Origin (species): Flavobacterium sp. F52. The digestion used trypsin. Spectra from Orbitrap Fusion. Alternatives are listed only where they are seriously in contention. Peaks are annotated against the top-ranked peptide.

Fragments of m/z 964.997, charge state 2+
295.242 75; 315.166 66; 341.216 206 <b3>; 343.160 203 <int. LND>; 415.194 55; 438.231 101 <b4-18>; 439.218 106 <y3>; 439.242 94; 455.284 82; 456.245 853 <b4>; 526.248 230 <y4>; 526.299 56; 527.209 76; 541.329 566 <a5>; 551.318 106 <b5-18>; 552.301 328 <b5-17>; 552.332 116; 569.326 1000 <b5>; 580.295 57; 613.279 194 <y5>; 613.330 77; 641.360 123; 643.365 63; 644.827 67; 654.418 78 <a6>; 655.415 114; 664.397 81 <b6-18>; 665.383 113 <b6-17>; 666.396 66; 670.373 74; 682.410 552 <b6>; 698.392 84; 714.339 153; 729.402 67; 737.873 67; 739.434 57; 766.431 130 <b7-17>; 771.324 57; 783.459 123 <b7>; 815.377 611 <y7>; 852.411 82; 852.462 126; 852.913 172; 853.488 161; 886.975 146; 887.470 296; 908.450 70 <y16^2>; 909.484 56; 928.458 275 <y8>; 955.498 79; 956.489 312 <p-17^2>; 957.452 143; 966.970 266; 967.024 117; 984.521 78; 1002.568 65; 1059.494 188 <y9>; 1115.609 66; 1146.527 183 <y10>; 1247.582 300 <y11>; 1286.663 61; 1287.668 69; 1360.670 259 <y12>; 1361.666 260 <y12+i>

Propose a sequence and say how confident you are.
  LLNDIITSMITTSSYEK | very high

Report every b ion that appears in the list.
b3, b4, b5, b6 and b7.

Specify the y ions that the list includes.
y3, y4, y5, y7, y8, y9, y10, y11, y12 and y16.